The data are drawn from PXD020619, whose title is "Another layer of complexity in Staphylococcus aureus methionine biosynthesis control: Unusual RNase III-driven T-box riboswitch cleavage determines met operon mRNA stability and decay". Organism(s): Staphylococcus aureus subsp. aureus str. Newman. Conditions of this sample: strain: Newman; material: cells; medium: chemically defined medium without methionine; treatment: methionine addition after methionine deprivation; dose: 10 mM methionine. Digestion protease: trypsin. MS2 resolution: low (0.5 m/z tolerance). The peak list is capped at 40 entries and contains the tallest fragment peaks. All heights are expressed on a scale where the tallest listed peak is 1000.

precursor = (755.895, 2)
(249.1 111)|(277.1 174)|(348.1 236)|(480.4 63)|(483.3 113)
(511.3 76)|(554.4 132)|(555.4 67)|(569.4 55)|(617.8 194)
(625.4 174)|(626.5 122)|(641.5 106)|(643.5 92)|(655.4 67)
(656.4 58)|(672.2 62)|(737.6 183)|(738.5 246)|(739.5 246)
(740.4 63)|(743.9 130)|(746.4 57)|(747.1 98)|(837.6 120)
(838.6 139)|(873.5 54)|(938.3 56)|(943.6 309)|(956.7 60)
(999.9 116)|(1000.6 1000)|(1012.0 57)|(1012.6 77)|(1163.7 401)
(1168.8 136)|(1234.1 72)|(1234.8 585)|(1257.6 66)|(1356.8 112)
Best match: FEAYGWNYLLVK[Label:13C(6)15N(2)] (prob. 99%)
PTMs: a heavy SILAC label on K12; Monoisotopic mass: 1509.7748 Da; Explained intensity: 64%; Bonds covered: 8 of 11; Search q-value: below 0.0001; Protein: Transketolase (tkt, P66962); Precursor neutral mass: 1509.775 Da; Residues whose order the peaks leave open: F1-E2, W6-N7
Matched peaks: 480.4 (y4), 643.5 (y5), 943.6 (y7), 1000.6 (y8), 1163.7 (y9), 1234.8 (y10), 617.8 (y10^2+), 277.1 (b2), 348.1 (b3), 511.3 (b4), 1257.6 (b10), 1356.8 (b11), 625.4 (y5-H2O), 739.5 (y6-H2O), 249.1 (a2), 483.3 (a4), 747.1 (parent-H2O^2+)